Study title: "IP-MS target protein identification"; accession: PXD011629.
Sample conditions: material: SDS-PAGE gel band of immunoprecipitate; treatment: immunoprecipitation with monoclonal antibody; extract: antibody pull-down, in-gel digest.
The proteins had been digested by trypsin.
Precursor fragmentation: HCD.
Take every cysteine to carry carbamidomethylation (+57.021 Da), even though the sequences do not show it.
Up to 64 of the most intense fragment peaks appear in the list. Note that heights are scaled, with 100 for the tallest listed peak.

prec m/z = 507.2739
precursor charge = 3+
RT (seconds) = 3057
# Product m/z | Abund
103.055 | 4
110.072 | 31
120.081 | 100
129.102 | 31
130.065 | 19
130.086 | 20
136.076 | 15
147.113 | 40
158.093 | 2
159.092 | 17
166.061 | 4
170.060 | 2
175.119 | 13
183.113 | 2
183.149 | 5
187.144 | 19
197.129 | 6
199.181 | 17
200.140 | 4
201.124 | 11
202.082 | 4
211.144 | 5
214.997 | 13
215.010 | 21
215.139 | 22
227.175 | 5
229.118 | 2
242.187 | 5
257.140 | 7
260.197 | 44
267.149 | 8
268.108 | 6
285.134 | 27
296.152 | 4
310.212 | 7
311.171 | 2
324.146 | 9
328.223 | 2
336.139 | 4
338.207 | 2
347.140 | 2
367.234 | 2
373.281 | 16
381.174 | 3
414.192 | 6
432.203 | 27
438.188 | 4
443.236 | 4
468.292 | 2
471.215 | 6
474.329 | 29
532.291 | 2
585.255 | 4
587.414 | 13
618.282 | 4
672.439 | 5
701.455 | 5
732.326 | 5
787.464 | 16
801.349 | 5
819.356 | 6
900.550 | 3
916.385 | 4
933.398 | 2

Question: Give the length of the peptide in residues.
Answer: Number of residues: 12.

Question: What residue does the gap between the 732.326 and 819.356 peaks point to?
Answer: The residue mass of serine (S) is 87.032, which matches the gap of 87.030.

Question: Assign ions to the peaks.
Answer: 110.07 is imm H | 120.08 is imm F | 129.10 is y1-H2O+ | 130.09 is y1-NH3+ | 147.11 is y1+ | 159.09 is imm W | 187.14 is y3++ | 197.13 is int. LT-H2O | 199.18 is int. IL-CO | 202.08 is int. NS | 215.14 is int. LT | 227.18 is int. IL | 242.19 is y2-H2O+ | 257.14 is int. FH-CO | 260.20 is y2+ | 267.15 is a2+ | 285.13 is int. FH | 296.15 is int. HW-CO | 310.21 is int. LTI-H2O | 324.15 is int. HW | 328.22 is int. LTI | 373.28 is y3+ | 414.19 is b3-H2O+ | 432.20 is b3+ | 438.19 is int. HWN | 471.22 is int. FHW | 474.33 is y4+ | 585.26 is int. FHWN | 587.41 is y5+ | 618.28 is b4+ | 701.46 is y6+ | 732.33 is b5+ | 801.35 is b6-H2O+ | 819.36 is b6+ | 933.40 is b7+

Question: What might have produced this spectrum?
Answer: {"FFHWNSNLTILK": "95%"}

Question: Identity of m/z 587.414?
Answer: Ion y5+ is the peak at m/z 587.414: the last 5 residues (LTILK), charge 1+.

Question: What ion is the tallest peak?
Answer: m/z: 120.081 | Ion: imm F | Description: the immonium ion of phenylalanine

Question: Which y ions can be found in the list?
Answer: y1, y2, y3, y4, y5 and y6.

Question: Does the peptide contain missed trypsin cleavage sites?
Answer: Missed cleavages: none.